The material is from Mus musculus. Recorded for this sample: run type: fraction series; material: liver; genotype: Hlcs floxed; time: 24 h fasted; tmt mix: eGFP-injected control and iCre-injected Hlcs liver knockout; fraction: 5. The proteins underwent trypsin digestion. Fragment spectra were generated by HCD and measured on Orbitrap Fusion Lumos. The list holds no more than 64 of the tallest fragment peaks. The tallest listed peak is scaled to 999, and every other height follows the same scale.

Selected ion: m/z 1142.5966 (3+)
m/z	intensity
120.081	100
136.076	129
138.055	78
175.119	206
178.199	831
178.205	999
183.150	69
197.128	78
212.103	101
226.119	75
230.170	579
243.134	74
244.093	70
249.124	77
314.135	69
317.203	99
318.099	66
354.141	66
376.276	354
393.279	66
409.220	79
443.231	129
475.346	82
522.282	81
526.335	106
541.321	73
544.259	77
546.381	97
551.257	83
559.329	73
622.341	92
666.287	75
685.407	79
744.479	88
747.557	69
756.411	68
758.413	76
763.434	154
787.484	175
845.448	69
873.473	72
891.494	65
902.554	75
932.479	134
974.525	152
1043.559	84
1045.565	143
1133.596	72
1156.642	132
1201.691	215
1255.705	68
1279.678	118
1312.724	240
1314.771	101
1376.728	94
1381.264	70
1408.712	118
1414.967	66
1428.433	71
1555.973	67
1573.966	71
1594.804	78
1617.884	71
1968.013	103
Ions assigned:
- 175.119: y1
- 230.170: cleaved tag
- 443.231: y7²⁺
- 522.282: b7²⁺
- 541.321: y4-H2O
- 544.259: y9²⁺
- 559.329: y4
- 685.407: b4
- 756.411: b11²⁺
- 1043.559: b7
- 1156.642: b8
- 1255.705: b9
- 1376.728: b23²⁺
Best match: K[+229.1629]PTETQELVQQVLSLATQDSDNPDLRDR 0.90
Mods: a TMT 6/10/11-plex tag on K1 | Monoisotopic mass: 3424.7637 Da | Error: +1.2 ppm | Matched intensity: 21% | Source protein: AP-1 complex subunit beta-1 (Ap1b1, O35643) | Position in protein: 495-522 | Taxon: Mus musculus | Neutral mass: 3424.768 Da